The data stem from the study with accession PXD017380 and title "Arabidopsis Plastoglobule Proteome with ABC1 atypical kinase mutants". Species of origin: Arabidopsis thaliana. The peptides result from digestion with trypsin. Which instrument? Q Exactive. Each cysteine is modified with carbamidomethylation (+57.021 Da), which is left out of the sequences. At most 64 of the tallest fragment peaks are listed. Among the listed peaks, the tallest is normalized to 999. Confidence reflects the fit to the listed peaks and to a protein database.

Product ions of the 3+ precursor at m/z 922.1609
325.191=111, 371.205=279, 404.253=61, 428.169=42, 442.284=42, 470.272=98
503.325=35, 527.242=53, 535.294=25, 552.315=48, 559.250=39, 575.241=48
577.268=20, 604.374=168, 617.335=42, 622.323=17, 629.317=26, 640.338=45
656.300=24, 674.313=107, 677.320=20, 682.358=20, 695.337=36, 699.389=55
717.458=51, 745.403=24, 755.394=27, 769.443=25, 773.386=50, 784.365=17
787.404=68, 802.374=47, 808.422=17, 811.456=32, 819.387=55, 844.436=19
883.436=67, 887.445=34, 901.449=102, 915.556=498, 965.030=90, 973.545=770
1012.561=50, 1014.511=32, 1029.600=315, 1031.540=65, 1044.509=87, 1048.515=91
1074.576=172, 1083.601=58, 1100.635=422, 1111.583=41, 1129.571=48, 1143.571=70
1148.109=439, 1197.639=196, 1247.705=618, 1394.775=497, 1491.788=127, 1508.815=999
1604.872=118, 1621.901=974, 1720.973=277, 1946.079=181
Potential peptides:
* LEQVFSDPQVLNFFANPTITVEKK	0.99
PTMs: none | Chemical formula: C128H198N30O38 | Precursor error: +4.5 ppm | Explained intensity: 82% | Bonds covered: 16 of 23 | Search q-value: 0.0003 | Protein: ATP synthase subunit delta, chloroplastic (ATPD, Q9SSS9) | Measured neutral mass: 2763.461 Da
Ions assigned:
325.191=111 = PQV internal, 371.205=279 = unknown, 404.253=61 = y3, 428.169=42 = unknown, 442.284=42 = unknown, 470.272=98 = unknown
503.325=35 = y4, 527.242=53 = unknown, 535.294=25 = unknown, 552.315=48 = PQVLN internal, 559.250=39 = unknown, 575.241=48 = unknown
577.268=20 = unknown, 604.374=168 = y5, 617.335=42 = b5, 622.323=17 = unknown, 629.317=26 = unknown, 640.338=45 = unknown
656.300=24 = unknown, 674.313=107 = unknown, 677.320=20 = unknown, 682.358=20 = unknown, 695.337=36 = unknown, 699.389=55 = PQVLNF internal
717.458=51 = y6, 745.403=24 = unknown, 755.394=27 = unknown, 769.443=25 = unknown, 773.386=50 = unknown, 784.365=17 = unknown
787.404=68 = unknown, 802.374=47 = b7-NH3, 808.422=17 = unknown, 811.456=32 = y14^2, 819.387=55 = b7, 844.436=19 = unknown
883.436=67 = unknown, 887.445=34 = unknown, 901.449=102 = unknown, 915.556=498 = y8, 965.030=90 = y17-NH3^2, 973.545=770 = y17^2
1012.561=50 = y9-NH3, 1014.511=32 = unknown, 1029.600=315 = y9, 1031.540=65 = unknown, 1044.509=87 = b9, 1048.515=91 = unknown
1074.576=172 = y19^2, 1083.601=58 = y10-NH3, 1100.635=422 = y10, 1111.583=41 = unknown, 1129.571=48 = unknown, 1143.571=70 = b10
1148.109=439 = y20^2, 1197.639=196 = y21^2, 1247.705=618 = y11, 1394.775=497 = y12, 1491.788=127 = y13-NH3, 1508.815=999 = y13
1604.872=118 = y14-NH3, 1621.901=974 = y14, 1720.973=277 = y15, 1946.079=181 = y17